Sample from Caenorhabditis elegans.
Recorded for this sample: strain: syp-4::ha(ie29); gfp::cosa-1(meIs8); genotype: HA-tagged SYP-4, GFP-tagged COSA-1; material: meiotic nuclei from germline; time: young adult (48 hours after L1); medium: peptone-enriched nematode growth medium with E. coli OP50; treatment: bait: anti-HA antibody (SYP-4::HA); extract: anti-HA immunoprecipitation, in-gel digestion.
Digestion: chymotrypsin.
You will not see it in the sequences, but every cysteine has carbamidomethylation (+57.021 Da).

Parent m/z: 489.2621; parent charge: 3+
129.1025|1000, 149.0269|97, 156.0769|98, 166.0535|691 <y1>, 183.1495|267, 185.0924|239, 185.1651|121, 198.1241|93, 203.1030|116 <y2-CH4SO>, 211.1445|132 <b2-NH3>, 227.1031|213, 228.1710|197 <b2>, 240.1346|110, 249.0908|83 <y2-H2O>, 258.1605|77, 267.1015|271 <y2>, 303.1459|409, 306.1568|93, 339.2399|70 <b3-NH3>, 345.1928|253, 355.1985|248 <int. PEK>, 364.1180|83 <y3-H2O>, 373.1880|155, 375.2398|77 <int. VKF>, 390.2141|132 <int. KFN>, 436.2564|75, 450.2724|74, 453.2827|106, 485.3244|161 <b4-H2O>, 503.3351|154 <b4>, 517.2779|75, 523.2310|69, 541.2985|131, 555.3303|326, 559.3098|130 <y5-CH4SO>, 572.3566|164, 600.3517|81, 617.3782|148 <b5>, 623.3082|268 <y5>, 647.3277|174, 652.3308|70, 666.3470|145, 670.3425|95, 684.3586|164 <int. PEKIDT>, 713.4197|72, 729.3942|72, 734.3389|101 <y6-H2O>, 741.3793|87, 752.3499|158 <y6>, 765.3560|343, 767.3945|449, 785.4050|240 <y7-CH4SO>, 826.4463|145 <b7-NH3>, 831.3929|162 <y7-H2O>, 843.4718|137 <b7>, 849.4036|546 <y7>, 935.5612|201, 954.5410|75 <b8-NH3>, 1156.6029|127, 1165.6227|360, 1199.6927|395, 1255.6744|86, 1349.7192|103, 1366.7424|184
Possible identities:
- KVKFNPEKIDTM(+15.99) (99%)
PTMs: oxidation on M12
Elemental formula: C65H108N16O20S
Precursor mass error: -0.1 ppm
Explained intensity: 39%
Bond coverage: 7 of 11
Protein match: Nop domain-containing protein (nol-58, O45012)
Location: 148-159